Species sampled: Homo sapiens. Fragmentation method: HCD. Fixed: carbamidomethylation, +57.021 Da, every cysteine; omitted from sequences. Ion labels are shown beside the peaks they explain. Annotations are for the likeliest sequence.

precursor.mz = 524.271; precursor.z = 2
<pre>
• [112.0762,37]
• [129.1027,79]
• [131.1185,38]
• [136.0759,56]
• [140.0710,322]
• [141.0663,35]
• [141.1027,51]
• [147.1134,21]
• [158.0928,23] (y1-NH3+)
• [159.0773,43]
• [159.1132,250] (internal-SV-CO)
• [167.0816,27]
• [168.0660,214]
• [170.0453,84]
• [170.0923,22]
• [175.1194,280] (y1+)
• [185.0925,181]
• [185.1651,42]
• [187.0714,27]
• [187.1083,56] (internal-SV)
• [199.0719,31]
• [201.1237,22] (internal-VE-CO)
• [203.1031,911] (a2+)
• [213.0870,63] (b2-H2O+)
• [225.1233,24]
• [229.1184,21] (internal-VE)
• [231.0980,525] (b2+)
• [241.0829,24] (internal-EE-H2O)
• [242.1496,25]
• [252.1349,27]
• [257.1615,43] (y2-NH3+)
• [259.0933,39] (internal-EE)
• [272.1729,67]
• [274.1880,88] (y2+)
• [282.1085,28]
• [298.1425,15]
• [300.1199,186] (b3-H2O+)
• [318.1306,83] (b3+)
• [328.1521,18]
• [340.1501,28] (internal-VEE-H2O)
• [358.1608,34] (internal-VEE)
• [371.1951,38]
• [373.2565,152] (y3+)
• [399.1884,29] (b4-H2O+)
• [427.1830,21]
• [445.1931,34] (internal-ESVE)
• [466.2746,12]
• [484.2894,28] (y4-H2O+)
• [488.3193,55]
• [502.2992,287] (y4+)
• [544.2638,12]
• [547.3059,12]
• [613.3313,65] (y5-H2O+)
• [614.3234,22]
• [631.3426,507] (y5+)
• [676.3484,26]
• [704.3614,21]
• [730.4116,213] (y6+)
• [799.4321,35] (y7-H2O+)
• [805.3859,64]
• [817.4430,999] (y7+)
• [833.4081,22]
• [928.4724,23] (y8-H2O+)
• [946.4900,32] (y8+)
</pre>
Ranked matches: {"TESVEEVVR": "99%"}
Explained intensity: 74%
Observed mass: 1046.527 Da
Order not fixed by the main ion series: none